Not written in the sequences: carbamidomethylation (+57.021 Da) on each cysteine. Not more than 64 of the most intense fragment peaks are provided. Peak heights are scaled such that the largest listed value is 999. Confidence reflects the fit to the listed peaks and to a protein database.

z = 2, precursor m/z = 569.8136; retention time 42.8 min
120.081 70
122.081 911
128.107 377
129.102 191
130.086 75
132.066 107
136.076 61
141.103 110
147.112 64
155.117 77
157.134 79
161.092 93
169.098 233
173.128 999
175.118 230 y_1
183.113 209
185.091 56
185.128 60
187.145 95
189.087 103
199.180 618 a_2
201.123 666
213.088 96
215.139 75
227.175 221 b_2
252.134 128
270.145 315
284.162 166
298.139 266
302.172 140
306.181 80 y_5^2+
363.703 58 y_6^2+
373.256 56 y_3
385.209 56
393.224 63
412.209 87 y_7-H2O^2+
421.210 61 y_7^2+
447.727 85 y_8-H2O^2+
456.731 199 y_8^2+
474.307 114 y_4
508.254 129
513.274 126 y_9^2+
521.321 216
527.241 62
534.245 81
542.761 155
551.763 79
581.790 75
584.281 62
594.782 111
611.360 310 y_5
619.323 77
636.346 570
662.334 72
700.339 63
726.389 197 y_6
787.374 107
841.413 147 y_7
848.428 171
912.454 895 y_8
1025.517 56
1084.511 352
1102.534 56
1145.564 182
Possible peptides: {"IIADDHTVVR": "99%"}
Monoisotopic mass: 1137.6142 Da; Precursor mass error: -1.4 ppm; Explained intensity: 29%; Cleavages seen: 8 of 9; Organism: Cupriavidus metallidurans; Neutral mass: 1137.613 Da; Cleavage: one end was not made by the enzyme; Order taken from the database: none

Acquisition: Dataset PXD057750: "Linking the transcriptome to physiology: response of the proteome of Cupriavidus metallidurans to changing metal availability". The sample was taken from Cupriavidus metallidurans CH34. Sample details: medium: Tris-buffered mineral salt medium with sodium gluconate. The digest was prepared with trypsin. Instrument used: Orbitrap Exploris 480. Fragmentation used: HCD.